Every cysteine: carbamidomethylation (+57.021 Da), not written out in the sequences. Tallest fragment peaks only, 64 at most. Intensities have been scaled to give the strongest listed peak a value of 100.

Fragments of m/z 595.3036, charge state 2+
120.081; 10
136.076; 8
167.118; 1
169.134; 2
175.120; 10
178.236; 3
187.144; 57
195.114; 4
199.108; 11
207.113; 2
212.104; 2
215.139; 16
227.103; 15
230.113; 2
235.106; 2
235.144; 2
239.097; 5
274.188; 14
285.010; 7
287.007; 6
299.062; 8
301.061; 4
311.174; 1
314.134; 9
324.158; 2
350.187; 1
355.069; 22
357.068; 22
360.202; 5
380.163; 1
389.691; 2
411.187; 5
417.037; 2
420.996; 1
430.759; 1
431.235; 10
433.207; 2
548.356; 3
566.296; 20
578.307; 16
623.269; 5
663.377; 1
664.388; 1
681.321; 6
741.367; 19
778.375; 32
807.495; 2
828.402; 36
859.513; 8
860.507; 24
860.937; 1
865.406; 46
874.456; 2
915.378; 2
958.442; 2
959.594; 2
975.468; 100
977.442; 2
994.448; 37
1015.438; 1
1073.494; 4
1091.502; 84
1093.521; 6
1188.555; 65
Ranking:
- TIFSYFAGQR | confident, 99%
Modified residues: none
Formula: C56H80N14O15
Intensity explained: 36%
Bonds covered: 7 of 9
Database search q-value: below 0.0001
Order taken from the database: T1-I2, G8-Q9
Assigned peaks: y8 (975.47), a2 (187.14), y7 (828.40), y6 (741.37), b2 (215.14), y5 (578.31), y4 (431.24), immonium F (120.08), y1 (175.12), immonium Y (136.08), y3 (360.20), y8-NH3 (958.44)

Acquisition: Organisms in this study: Spodoptera frugiperda and Trichoplusia ni. Experimental condition: strain: High Five; material: cells; extract: tryptic peptides, high pH reversed-phase prefractionated; method: MaxQuant Andromeda peak list, HCD FTMS. Protein digestion was performed with trypsin. The software merged each recognised isotope cluster into one peak at charge 1.